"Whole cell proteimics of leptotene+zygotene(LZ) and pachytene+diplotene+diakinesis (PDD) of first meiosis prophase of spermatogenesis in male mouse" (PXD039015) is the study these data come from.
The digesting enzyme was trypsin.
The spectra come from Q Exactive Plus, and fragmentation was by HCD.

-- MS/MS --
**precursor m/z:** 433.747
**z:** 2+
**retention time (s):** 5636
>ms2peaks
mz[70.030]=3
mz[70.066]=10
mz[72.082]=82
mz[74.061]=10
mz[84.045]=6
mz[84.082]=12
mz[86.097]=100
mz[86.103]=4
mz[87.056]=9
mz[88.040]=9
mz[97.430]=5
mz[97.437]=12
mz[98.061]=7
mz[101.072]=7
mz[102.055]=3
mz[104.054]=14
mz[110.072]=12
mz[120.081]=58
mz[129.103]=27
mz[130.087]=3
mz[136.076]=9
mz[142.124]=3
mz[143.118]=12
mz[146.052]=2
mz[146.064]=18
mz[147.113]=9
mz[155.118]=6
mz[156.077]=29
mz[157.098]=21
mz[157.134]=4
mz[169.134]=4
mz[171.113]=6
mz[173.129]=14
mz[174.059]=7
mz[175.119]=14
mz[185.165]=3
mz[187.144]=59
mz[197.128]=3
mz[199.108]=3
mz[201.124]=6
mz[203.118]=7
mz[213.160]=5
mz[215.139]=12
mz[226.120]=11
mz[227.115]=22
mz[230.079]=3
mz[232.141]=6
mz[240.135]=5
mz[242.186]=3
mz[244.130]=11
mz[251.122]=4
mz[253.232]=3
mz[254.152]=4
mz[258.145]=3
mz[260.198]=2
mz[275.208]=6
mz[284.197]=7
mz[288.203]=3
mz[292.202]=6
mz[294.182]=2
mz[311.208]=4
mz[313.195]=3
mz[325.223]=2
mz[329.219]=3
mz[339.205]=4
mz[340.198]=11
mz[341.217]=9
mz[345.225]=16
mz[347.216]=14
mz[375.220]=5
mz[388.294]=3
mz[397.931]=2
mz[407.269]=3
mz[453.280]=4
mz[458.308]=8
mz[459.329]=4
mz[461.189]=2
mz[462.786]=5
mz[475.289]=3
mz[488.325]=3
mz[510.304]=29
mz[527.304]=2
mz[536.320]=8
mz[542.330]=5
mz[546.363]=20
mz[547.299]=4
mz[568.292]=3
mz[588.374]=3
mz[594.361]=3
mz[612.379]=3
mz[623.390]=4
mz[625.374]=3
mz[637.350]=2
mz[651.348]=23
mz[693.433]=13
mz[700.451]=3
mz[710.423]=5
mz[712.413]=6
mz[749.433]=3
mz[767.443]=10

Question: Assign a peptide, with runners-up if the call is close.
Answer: (+42.01)-MFSALKK (confidence 0.99)

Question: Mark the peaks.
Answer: 84.082 = Imm-K-NH3, 86.097 = Imm-L/I, 104.054 = Imm-M, 120.081 = Imm-F, 129.103 = y1-H2O+, 130.087 = y1-NH3+, 146.064 = a1+, 147.113 = y1+, 174.059 = b1+, 275.208 = y2+, 347.216 = y6++, 388.294 = y3+, 459.329 = y4+, 461.189 = b4-H2O+, 546.363 = y5+, 693.433 = y6+

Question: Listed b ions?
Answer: b1.

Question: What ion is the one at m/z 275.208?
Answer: The ion y2+ accounts for m/z 275.208: the last 2 residues (KK), charge 1+.